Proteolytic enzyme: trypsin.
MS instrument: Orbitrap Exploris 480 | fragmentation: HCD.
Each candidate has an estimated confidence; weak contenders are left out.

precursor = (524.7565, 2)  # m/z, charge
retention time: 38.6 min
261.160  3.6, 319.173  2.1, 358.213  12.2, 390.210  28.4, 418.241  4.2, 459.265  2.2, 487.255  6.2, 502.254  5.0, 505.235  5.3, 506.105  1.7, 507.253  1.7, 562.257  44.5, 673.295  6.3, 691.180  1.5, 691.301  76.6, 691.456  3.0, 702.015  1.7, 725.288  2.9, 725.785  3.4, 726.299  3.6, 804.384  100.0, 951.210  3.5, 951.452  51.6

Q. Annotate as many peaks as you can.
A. int. FI at 261.160, b3 at 358.213, y4 at 390.210, b4 at 487.255, y5 at 505.235, y6 at 562.257, y7-H2O at 673.295, y7 at 691.301, y8 at 804.384, y9 at 951.452

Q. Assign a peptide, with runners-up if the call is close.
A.
1) PFIEGDGTGR, very high

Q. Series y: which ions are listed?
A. y4, y5, y6, y7, y8 and y9.